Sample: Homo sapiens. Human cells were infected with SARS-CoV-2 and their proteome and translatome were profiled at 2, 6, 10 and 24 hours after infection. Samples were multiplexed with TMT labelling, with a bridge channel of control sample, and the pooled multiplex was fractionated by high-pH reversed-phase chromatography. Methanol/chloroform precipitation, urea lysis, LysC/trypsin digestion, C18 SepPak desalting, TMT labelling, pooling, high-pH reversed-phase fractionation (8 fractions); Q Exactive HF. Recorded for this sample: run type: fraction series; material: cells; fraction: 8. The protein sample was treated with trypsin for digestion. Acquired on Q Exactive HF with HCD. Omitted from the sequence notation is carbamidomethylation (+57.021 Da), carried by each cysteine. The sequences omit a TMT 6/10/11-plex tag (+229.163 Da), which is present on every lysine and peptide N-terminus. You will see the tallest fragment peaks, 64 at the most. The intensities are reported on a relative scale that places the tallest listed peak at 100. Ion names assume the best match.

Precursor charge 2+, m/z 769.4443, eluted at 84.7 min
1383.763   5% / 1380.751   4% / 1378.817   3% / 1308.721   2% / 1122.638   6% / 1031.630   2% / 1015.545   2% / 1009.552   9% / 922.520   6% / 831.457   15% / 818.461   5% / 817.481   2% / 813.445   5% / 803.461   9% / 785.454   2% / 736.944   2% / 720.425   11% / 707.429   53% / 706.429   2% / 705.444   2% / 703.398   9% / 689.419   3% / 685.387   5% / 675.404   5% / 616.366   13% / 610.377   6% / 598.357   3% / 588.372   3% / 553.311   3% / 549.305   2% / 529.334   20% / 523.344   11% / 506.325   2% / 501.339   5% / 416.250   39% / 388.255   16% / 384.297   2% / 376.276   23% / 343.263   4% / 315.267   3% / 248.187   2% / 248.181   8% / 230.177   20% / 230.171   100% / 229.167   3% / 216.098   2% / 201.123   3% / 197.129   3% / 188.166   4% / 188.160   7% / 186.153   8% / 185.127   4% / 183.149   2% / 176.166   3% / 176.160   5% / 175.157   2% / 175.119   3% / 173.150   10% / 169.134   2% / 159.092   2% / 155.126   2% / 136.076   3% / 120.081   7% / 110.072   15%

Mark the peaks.
376.276  y1 +K
523.344  y2 +F
610.377  y3 +S
707.429  y4 +P
922.520  y6 +SQ
1009.552  y7 +S
1122.638  y8 +L
416.250  b1 +W
529.334  b2 +L
616.366  b3 +S
703.398  b4 +S
831.457  b5 +Q
1015.545  b7 +PS
689.419  y4-H2O
817.481  y5-H2O
818.461  y5-NH3
553.311  y8-NH3^2
598.357  b3-H2O
685.387  b4-H2O
813.445  b5-H2O
388.255  a1
501.339  a2
588.372  a3
675.404  a4
803.461  a5
201.123  internal-LS
216.098  internal-SQ
120.081  Imm-F
159.092  Imm-W
230.171  tag ion

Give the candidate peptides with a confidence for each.
#1 WLSSQPSFK (0.99)

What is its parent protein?
Cyclin-T1 (CCNT1, O60563), residues 334 to 342.

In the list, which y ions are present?
y1, y2, y3, y4, y6, y7 and y8.